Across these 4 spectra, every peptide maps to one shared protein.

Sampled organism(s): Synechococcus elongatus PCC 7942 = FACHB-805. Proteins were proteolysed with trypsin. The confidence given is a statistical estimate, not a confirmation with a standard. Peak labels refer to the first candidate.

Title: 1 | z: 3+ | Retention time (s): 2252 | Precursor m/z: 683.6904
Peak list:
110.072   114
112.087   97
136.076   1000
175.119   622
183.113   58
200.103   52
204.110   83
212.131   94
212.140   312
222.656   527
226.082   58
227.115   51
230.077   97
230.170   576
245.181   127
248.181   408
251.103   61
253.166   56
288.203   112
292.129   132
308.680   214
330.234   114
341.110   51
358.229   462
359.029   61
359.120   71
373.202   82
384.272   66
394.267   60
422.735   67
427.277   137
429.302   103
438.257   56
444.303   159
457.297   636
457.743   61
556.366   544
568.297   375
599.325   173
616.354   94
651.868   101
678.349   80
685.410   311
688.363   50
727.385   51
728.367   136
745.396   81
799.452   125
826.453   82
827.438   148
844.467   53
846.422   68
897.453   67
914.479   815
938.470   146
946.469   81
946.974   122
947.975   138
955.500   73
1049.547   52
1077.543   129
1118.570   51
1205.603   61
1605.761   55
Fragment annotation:
ion	m/z
Imm-R-NH3	112.087
Imm-Y	136.076
y1	175.119
y3(2+)	222.656
int. ND	230.077
tag ion	230.170
int. YQ	292.129
y5(2+)	308.680
a1	330.234
int. END-H2O	341.110
b1	358.229
int. END	359.120
y6(2+)	373.202
y7(2+)	422.735
y3-NH3	427.277
a2	429.302
y3	444.303
b2	457.297
b3	556.366
y9(2+)	568.297
y5-NH3	599.325
y5	616.354
b4	685.410
y6-H2O	727.385
y6-NH3	728.367
y6	745.396
b5	799.452
y7-H2O	826.453
y7-NH3	827.438
y7	844.467
y14(2+)	846.422
b6-NH3	897.453
b6	914.479
y8-NH3	955.500
a7	1049.547
b7	1077.543
y9-NH3	1118.570
b8	1205.603
b12	1605.761
Possible identities: {"[TMT6plex]-QVVENDYQVEGDLRR": "99%"}

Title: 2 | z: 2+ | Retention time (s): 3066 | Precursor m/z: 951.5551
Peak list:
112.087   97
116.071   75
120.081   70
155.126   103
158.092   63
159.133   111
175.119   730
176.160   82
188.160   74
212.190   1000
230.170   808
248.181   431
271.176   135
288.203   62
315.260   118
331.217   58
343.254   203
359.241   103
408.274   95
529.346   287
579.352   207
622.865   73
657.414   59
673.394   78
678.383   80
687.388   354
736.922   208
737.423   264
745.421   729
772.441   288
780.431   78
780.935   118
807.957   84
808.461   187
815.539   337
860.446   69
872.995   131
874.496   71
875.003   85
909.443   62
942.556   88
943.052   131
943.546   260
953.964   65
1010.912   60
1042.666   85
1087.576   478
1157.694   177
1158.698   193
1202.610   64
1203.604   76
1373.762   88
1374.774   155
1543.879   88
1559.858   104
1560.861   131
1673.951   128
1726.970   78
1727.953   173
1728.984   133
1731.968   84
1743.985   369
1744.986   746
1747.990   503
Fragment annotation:
ion	m/z
Imm-R-NH3	112.087
y1-NH3	158.092
y1	175.119
tag ion	230.170
y2-NH3	271.176
y2	288.203
a1	315.260
b1	343.254
y3	359.241
y5	529.346
b6(2+)	579.352
b7(2+)	622.865
b8-H2O(2+)	678.383
b8(2+)	687.388
b9(2+)	736.922
b9(2+)+i	737.423
y7	745.421
b10(2+)	772.441
y12(2+)	780.431
y12(2+)+i	780.935
b11(2+)	807.957
b3	815.539
y8	860.446
p-H2O(2+)	942.556
p-NH3(2+)	943.052
p-NH3(2+)+i	943.546
b5	1042.666
y10	1087.576
b6	1157.694
b6+i	1158.698
y11	1202.610
y11+i	1203.604
b8	1373.762
b10	1543.879
y12	1559.858
y12+i	1560.861
Possible identities: {"[TMT6plex]-IK[TMT6plex]DLNDSEVAALR": "99%"}

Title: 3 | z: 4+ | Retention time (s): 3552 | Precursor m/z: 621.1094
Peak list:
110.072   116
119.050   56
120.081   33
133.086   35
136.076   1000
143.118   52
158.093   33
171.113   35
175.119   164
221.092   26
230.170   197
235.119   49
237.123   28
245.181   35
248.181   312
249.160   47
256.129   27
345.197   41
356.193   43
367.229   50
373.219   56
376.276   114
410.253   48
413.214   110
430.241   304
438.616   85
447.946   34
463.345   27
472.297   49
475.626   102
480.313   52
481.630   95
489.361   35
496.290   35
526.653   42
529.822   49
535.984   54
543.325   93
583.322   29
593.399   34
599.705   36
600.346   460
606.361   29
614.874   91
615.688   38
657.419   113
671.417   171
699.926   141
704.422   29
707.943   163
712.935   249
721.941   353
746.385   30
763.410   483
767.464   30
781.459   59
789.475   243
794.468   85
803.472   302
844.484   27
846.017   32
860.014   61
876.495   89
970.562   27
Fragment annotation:
ion	m/z
Imm-Y	136.076
int. IG-CO	143.118
y1-NH3	158.093
int. IG	171.113
y1	175.119
int. YG	221.092
tag ion	230.170
int. GPT	256.129
b1	345.197
y3-NH3	356.193
y3	373.219
b7(3+)	410.253
y4-NH3	413.214
y4	430.241
b8(3+)	447.946
b9(3+)	481.630
b5(2+)	529.822
b10(3+)	535.984
y5	543.325
y6-NH3	583.322
y6	600.346
b7-NH3(2+)	606.361
b7(2+)	614.874
b8(2+)	671.417
b9-H2O(2+)	712.935
b9(2+)	721.941
y7-NH3	746.385
y7	763.410
b10-H2O(2+)	794.468
b10(2+)	803.472
b11(2+)	860.014
y8	876.495
Possible identities: {"[TMT6plex]-DK[TMT6plex]RAEIGLTYIYGIGPTR": "99%"}

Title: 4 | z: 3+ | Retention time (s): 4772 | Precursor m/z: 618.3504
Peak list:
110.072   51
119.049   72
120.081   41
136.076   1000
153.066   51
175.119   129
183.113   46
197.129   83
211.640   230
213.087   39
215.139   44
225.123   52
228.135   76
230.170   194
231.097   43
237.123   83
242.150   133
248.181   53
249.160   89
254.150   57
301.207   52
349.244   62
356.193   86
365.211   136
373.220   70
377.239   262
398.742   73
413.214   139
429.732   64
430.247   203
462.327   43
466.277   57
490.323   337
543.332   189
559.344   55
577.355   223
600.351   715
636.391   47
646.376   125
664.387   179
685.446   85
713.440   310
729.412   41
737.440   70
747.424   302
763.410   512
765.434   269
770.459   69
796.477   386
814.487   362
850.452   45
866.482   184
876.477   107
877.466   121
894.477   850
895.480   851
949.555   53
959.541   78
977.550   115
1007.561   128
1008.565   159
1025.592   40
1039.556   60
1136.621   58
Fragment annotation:
ion	m/z
Imm-Y	136.076
y1	175.119
int. LT-H2O	197.129
int. LT	215.139
int. GIG	228.135
tag ion	230.170
b1	301.207
y3-NH3	356.193
y3	373.220
y4-NH3	413.214
b2	430.247
b3	543.332
b4	600.351
a5	685.446
b5	713.440
y7	763.410
b6-H2O	796.477
b6	814.487
a7	949.555
b7-H2O	959.541
b7	977.550
y9	1039.556
Possible identities: {"[TMT6plex]-AEIGLTYIYGIGPTR": "99%"}

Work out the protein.
Small ribosomal subunit protein uS13 (rpsM, Q31L28).

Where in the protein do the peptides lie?
DKRAEIGLTYIYGIGPTR (12-29), AEIGLTYIYGIGPTR (15-29), IKDLNDSEVAALR (45-57), QVVENDYQVEGDLRR (58-72).

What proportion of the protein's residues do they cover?
Sequence coverage is 37% (46 of 125 residues).